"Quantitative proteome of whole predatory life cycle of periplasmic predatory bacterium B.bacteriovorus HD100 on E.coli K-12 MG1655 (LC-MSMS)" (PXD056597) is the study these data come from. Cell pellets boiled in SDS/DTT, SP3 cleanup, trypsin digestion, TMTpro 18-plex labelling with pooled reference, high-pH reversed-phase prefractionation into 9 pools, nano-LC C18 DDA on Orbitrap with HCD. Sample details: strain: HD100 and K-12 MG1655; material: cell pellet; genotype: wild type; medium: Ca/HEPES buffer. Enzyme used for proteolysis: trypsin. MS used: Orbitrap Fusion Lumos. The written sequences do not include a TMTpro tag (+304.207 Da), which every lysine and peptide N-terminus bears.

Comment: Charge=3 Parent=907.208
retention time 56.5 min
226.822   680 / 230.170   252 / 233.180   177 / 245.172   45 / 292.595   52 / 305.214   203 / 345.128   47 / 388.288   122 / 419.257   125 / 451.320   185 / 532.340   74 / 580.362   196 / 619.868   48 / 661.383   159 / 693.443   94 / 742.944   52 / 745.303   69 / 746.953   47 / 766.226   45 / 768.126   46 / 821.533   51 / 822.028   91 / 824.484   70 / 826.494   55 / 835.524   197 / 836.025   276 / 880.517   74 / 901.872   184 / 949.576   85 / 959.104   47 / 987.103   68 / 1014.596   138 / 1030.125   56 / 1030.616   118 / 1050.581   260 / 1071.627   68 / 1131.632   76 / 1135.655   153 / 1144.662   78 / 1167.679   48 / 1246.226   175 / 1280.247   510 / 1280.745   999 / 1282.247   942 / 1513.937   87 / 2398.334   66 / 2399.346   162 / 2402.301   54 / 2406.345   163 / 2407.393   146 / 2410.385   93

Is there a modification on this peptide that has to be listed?
No, none.

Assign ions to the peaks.
451.320 → y1
580.362 → y2
693.443 → y3
824.484 → y4
1050.581 → y6
1030.125 → y10²⁺
419.257 → b1
532.340 → b2
661.383 → b3
835.524 → b7²⁺
949.576 → y8-NH3²⁺
305.214 → tag ion
836.025 → b7²⁺ M+1

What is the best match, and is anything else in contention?
NLESGKKPEMIEK - 99%

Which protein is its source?
Elongation factor Ts (tsf, P61331), residues 221 to 233.